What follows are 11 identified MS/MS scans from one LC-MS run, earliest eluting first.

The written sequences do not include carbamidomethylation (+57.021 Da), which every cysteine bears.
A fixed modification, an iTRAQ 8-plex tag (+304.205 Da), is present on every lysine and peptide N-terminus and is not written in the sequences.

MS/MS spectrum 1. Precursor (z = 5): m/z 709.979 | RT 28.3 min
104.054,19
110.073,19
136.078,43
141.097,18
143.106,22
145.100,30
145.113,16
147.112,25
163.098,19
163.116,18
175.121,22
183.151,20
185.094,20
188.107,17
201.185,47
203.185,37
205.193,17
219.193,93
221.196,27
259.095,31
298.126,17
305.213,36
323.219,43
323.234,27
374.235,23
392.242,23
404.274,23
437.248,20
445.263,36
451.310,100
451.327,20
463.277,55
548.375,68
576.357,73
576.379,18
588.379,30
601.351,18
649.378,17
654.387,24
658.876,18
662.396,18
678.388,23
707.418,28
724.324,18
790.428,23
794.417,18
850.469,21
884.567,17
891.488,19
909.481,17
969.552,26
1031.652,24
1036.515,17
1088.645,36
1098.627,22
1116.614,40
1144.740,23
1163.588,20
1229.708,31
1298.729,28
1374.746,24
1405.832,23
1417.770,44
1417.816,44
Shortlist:
1. SAIMTTATTLDNTNKPIQDAFDHK, probability 90%
Calculated monoisotopic mass: 3544.8964 Da
Bond coverage: 8 of 23
Residues whose order the peaks leave open: T5-K15, P16-A20, F21-D22
Explained peaks:
- 451.327: y1
- 588.379: y2
- 850.469: y4
- 1374.746: y9
- 392.242: b1
- 463.277: b2
- 576.357: b3
- 707.418: b4
- 445.263: b2-H2O
- 790.428: b5-H2O
- 891.488: b6-H2O
- 548.375: a3
- 104.054: imm. M
- 110.073: imm. H
- 305.213: intact tag

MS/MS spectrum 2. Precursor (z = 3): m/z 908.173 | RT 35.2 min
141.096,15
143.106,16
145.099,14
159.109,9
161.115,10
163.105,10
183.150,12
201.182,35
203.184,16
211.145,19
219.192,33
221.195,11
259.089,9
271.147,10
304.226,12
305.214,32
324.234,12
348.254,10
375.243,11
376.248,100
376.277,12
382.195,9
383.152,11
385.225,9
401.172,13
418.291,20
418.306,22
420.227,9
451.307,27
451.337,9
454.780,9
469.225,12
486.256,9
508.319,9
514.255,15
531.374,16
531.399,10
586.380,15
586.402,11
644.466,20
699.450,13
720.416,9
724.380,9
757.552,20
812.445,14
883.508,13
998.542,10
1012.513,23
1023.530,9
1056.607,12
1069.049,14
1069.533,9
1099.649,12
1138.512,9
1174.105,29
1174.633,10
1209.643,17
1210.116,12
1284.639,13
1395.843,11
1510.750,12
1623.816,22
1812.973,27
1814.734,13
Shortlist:
1. APILPTSDLPENFDWRDK, probability 90%
Calculated monoisotopic mass: 2721.4587 Da
Bond coverage: 8 of 17
Residues whose order the peaks leave open: P2-I3, P5-D8, P10-E11, N12-F13, D14-D17
Explained peaks:
- 451.307: y1
- 1023.530: y5
- 1284.639: y7
- 1510.750: y9
- 1623.816: y10
- 1012.513: y14²⁺
- 1069.049: y15²⁺
- 1174.105: y17²⁺
- 376.248: b1
- 586.380: b3
- 1099.649: b8
- 348.254: a1

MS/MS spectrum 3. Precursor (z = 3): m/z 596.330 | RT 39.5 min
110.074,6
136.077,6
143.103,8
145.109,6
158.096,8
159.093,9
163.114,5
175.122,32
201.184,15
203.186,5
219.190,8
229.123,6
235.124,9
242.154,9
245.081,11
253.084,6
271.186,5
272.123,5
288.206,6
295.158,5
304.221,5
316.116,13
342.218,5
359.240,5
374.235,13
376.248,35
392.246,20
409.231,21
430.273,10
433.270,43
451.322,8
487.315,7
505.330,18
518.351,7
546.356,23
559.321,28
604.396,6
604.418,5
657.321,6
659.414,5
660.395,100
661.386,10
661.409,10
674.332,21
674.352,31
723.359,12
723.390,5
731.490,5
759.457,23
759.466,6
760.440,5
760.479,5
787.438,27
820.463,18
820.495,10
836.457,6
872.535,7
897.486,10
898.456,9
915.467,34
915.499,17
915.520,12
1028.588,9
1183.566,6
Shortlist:
1. SIVTDMLQWPHR, probability 99%
Calculated monoisotopic mass: 1785.9503 Da
Bond coverage: 8 of 11
Residues whose order the peaks leave open: T4-D5, Q8-W9, P10-H11
Explained peaks:
- 175.122: y1
- 409.231: y3
- 723.359: y5
- 836.457: y6
- 1183.566: y9
- 392.246: b1
- 505.330: b2
- 604.396: b3
- 820.463: b5
- 487.315: b2-H2O
- 110.074: imm. H
- 159.093: imm. W

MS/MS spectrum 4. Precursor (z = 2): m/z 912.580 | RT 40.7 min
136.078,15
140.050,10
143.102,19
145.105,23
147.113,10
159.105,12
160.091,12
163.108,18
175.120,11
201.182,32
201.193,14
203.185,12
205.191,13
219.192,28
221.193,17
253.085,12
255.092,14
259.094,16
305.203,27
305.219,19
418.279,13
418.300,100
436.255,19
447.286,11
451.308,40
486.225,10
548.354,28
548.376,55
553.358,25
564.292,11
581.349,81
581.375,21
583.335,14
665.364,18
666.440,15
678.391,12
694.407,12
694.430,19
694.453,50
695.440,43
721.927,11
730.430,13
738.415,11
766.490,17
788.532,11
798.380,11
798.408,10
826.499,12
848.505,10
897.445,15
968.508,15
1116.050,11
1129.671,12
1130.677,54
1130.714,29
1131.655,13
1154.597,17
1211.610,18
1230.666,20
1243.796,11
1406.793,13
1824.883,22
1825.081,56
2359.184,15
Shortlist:
1. LYIPGPLAFPK, probability 99%
Calculated monoisotopic mass: 1823.1171 Da
Bond coverage: 7 of 10
Residues whose order the peaks leave open: P4-G5, P6-L7, P10-K11
Explained peaks:
- 548.376: y2
- 695.440: y3
- 766.490: y4
- 1130.677: y8
- 1243.796: y9
- 418.300: b1
- 581.349: b2
- 694.453: b3
- 848.505: b5
- 1129.671: b8
- 553.358: a2
- 666.440: a3
- 436.255: int. PGPLA
- 136.078: imm. Y

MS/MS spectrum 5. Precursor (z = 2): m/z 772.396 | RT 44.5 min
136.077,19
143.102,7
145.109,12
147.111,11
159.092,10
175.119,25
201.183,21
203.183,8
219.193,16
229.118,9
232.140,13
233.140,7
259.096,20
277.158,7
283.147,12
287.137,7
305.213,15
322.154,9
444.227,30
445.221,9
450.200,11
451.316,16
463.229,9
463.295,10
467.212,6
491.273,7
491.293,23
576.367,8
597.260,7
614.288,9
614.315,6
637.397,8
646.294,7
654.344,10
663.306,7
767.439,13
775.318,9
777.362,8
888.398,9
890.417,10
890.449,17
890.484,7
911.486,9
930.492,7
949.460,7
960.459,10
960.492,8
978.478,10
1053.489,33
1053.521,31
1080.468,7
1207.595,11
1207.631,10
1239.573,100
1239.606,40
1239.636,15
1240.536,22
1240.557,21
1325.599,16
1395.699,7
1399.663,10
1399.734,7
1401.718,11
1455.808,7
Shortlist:
1. WYLYFYER, probability 98%
Calculated monoisotopic mass: 1542.7814 Da
Bond coverage: 5 of 7
Residues whose order the peaks leave open: F5-E7
Explained peaks:
- 175.119: y1
- 614.288: y4
- 777.362: y5
- 890.449: y6
- 1053.489: y7
- 491.293: b1
- 654.344: b2
- 767.439: b3
- 930.492: b4
- 287.137: y2-NH3
- 450.200: y3-NH3
- 597.260: y4-NH3
- 463.295: a1
- 136.077: imm. Y
- 159.092: imm. W
- 305.213: intact tag

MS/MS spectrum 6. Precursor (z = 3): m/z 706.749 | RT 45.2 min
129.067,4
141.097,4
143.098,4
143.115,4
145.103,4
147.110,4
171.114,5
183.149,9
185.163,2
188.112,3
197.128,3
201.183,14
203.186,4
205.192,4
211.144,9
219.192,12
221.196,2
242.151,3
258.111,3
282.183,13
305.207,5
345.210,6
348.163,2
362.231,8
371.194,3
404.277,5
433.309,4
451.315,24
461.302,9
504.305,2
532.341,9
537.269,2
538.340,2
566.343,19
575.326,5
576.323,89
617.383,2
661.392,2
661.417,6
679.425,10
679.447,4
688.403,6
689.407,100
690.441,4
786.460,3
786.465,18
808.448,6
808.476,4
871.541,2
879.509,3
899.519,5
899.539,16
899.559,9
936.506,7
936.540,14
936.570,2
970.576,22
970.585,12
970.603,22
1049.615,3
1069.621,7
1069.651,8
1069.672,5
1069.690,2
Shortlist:
1. GVDIPIAVLGAEIDK, probability 99%
Calculated monoisotopic mass: 2117.2557 Da
Bond coverage: 14 of 14
Residues whose order the peaks leave open: none
Explained peaks:
- 451.315: y1
- 566.343: y2
- 679.425: y3
- 808.476: y4
- 879.509: y5
- 936.540: y6
- 1049.615: y7
- 362.231: b1
- 461.302: b2
- 576.323: b3
- 689.407: b4
- 786.465: b5
- 899.559: b6
- 970.585: b7
- 1069.651: b8
- 661.417: y3-H2O
- 433.309: a2
- 171.114: int. AV
- 183.149: int. IP-CO
- 211.144: int. IP
- 242.151: int. LGA
- 371.194: int. LGAE

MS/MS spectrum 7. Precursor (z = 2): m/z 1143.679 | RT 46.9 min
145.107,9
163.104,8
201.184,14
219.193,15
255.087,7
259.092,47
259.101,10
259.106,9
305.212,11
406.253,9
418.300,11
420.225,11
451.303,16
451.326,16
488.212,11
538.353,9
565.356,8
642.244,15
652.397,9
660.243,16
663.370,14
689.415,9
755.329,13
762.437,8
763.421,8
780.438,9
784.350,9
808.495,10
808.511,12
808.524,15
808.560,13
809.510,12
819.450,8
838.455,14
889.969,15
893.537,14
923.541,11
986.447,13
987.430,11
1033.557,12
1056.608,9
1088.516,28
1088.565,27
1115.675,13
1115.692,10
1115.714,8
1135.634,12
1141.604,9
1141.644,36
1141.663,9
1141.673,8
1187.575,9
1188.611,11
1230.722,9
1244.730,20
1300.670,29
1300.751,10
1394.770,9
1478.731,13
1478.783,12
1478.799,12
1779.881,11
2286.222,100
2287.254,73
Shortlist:
1. IFTNLYGLHDPFLK, probability 90%
Calculated monoisotopic mass: 2285.3033 Da
Bond coverage: 7 of 13
Residues whose order the peaks leave open: T3-L5, G7-H9, P11-L13
Explained peaks:
- 451.326: y1
- 808.524: y4
- 923.541: y5
- 1230.722: y8
- 418.300: b1
- 565.356: b2
- 893.537: b5
- 1056.608: b6
- 1478.799: b10
- 762.437: b4-H2O
- 763.421: b4-NH3
- 305.212: intact tag

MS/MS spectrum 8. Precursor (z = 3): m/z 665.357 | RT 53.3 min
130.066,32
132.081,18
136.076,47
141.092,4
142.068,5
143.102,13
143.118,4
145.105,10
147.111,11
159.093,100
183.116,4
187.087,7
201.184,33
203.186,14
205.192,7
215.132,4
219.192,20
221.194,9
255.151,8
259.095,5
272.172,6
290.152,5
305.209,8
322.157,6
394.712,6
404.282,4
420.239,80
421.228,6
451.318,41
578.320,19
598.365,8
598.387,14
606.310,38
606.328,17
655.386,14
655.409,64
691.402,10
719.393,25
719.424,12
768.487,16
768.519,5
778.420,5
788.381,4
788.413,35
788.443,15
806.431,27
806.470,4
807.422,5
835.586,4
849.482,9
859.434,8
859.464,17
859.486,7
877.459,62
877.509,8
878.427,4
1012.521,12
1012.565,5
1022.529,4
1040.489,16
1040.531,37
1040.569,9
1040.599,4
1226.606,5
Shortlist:
1. DWLSAYWLGFK, probability 99%
Calculated monoisotopic mass: 1993.0923 Da
Bond coverage: 10 of 10
Residues whose order the peaks leave open: none
Explained peaks:
- 451.318: y1
- 598.387: y2
- 655.409: y3
- 768.487: y4
- 420.239: b1
- 606.328: b2
- 719.393: b3
- 806.431: b4
- 877.459: b5
- 1040.531: b6
- 1226.606: b7
- 788.413: b4-H2O
- 859.464: b5-H2O
- 1022.529: b6-H2O
- 578.320: a2
- 691.402: a3
- 136.076: imm. Y
- 159.093: imm. W
- 305.209: intact tag

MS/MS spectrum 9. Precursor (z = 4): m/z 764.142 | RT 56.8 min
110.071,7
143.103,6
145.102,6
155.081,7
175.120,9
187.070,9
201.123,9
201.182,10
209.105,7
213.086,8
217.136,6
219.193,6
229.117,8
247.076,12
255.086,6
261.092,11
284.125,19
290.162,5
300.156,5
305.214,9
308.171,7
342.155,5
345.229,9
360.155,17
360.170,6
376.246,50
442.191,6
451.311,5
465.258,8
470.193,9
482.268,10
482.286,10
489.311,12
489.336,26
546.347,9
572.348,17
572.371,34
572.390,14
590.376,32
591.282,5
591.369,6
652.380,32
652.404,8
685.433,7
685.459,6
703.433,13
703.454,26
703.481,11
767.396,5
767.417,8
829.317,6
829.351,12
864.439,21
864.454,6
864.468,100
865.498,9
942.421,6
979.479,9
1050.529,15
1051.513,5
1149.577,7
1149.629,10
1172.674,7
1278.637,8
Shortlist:
1. AITLPGEGEIMDLMEVADPDAVHAVR, probability 99%
Calculated monoisotopic mass: 3052.5516 Da
Bond coverage: 13 of 25
Residues whose order the peaks leave open: P5-M14, E15-V16, A21-V22, A24-V25
Explained peaks:
- 175.120: y1
- 345.229: y3
- 482.286: y4
- 652.380: y6
- 767.417: y7
- 864.468: y8
- 979.479: y9
- 1050.529: y10
- 1278.637: y12
- 376.246: b1
- 489.336: b2
- 590.376: b3
- 703.454: b4
- 465.258: y4-NH3
- 572.371: b3-H2O
- 685.459: b4-H2O
- 155.081: int. PG
- 187.070: int. GE
- 201.123: int. DL-CO
- 209.105: int. HA
- 213.086: int. DP
- 229.117: int. DL
- 261.092: int. ME
- 284.125: int. PGE
- 300.156: int. GEI
- 308.171: int. AVH
- 360.155: int. IMD
- 591.282: int. PDAVHA
- 110.071: imm. H
- 305.214: intact tag

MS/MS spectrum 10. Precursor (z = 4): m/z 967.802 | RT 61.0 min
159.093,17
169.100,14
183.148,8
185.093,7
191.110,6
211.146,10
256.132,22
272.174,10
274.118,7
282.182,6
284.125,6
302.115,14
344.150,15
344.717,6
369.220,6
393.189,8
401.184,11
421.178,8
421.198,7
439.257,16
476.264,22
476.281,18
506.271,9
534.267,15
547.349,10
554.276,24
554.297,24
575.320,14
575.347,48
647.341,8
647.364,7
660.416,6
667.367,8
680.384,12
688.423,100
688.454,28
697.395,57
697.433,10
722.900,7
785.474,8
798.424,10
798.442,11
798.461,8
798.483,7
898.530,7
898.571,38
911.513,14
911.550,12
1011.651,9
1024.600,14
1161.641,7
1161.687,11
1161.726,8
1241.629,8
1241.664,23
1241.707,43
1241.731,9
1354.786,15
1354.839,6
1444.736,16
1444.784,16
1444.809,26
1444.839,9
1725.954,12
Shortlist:
1. GNVLPIIDDIMAVDWVSPALPADHLLTPPGSAIR, probability 90%
Calculated monoisotopic mass: 3867.0911 Da
Bond coverage: 15 of 33
Residues whose order the peaks leave open: G1-N2, M11-S17, P18-L20, P21-D23, P28-R34
Explained peaks:
- 697.395: y7
- 798.442: y8
- 911.513: y9
- 1024.600: y10
- 1161.687: y11
- 1444.784: y14
- 722.900: y14²⁺
- 1725.954: y17
- 476.281: b2
- 575.347: b3
- 688.423: b4
- 785.474: b5
- 898.571: b6
- 1011.651: b7
- 1241.707: b9
- 1354.786: b10
- 680.384: y7-NH3
- 547.349: a3
- 185.093: int. SP
- 274.118: int. DW-CO
- 282.182: int. PAL
- 284.125: int. PAD
- 302.115: int. DW
- 401.184: int. VDW
- 439.257: int. PIID
- 534.267: int. PADHL
- 554.276: int. PIIDD
- 667.367: int. PIIDDI
- 159.093: imm. W

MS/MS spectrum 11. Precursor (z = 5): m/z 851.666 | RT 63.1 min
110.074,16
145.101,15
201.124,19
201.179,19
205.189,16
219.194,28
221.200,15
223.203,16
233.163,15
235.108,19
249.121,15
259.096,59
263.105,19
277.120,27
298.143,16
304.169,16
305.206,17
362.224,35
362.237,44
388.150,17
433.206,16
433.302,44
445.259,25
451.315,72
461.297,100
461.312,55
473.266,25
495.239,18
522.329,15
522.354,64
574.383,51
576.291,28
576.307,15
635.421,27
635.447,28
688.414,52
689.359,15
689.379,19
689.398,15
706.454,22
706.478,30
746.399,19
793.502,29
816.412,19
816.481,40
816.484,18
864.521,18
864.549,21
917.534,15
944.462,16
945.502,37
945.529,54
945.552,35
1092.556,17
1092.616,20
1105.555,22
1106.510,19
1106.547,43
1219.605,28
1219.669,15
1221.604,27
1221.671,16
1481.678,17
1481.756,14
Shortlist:
1. GVINQEFEEVSIPPHLMIGSSEGLFDFIASALAK, probability 90%
Calculated monoisotopic mass: 4253.2544 Da
Bond coverage: 12 of 33
Residues whose order the peaks leave open: N4-Q5, E8-I28
Explained peaks:
- 451.315: y1
- 522.354: y2
- 635.447: y3
- 706.478: y4
- 793.502: y5
- 864.549: y6
- 362.237: b1
- 461.297: b2
- 574.383: b3
- 816.484: b5
- 945.529: b6
- 1092.616: b7
- 433.302: a2
- 917.534: a6
- 433.206: int. GLFD
- 576.291: int. PPHLM
- 689.379: int. PPHLMI

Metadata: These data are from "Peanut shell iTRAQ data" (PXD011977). The sample derives from Arachis hypogaea. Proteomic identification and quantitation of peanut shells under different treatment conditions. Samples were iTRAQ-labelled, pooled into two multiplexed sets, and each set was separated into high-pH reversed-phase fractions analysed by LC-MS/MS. Experimental condition: run type: fraction series; material: shell; extract: high-pH reversed-phase peptide fraction; itraq channels: mixed treatment conditions. Proteins were digested with trypsin. The mass spectrometer was TripleTOF 5600.